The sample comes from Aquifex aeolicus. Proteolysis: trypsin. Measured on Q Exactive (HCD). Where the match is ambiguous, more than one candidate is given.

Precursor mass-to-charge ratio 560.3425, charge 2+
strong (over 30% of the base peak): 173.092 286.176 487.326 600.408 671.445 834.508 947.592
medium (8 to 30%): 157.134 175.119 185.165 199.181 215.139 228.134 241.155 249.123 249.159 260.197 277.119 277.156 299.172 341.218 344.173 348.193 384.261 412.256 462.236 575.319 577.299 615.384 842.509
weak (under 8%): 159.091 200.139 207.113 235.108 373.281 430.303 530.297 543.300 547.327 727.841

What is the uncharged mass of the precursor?
The expression (m/z − 1.00728) × 2 evaluates to 1118.670 Da.

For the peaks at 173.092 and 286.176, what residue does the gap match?
The observed gap, 113.084, agrees with the residue mass of leucine or isoleucine (L/I), 113.084.

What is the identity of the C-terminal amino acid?
Lysine (K).

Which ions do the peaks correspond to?
- y2 +LK, 260.197
- y3 +I, 373.281
- y4 +G, 430.303
- y5 +G, 487.326
- y6 +I, 600.408
- y7 +A, 671.445
- y8 +Y, 834.508
- y9 +L, 947.592
- b2 +TA, 173.092
- b3 +L, 286.176
- int YA-28, 207.113
- int IGG, 228.134
- int YA, 235.108
- int LY-28, 249.159
- int LY, 277.156
- int AIGG, 299.172
- int IGGI, 341.218
- int ALY, 348.193

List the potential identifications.
TALYAIGGILK
ID confidence: confident, 99%
Next best: none